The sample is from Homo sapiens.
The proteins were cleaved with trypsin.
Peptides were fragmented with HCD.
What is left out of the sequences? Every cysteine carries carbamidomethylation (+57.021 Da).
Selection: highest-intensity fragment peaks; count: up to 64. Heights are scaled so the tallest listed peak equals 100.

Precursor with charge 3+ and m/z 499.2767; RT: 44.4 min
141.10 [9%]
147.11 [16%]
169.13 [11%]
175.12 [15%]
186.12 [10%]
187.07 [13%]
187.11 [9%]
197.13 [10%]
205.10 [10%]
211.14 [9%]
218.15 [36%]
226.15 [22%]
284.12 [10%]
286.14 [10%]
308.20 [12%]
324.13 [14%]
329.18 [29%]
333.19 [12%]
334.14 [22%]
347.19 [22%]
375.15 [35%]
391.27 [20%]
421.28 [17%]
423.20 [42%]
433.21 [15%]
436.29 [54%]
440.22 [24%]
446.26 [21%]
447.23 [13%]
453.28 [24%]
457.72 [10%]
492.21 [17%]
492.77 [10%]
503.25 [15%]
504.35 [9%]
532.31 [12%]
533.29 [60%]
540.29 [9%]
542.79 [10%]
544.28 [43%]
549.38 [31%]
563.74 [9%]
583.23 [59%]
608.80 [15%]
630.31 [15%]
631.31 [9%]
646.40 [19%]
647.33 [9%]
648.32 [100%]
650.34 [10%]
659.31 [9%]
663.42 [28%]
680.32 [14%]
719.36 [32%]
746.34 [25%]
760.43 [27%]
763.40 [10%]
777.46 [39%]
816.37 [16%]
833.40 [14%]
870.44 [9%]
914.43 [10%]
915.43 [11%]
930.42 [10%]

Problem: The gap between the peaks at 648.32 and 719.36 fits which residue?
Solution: The gap equals 71.04 and corresponds to alanine (A), which has a residue mass of 71.04.

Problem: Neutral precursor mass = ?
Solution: It is 1494.808 Da, since (m/z − 1.00728) × 3 gives that value.

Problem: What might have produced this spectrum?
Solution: KPPLLNNADSVQ(deam)AK
Chance of being right: 0.99

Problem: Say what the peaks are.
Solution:
648.32  y6
533.29  y5
436.29  b4
777.46  b7
218.15  y2
719.36  y7
549.38  b5
329.18  y3-H2O
663.42  b6
760.43  b7-NH3
347.19  y3
226.15  b2
446.26  y4
646.40  b6-NH3
421.28  int(PPLL)
147.11  y1
816.37  y8-NH3
630.31  y6-H2O
833.40  y8
187.07  int(AD)
308.20  int(PPL)
930.42  y9-NH3
211.14  int(PL)
187.11  int(SV)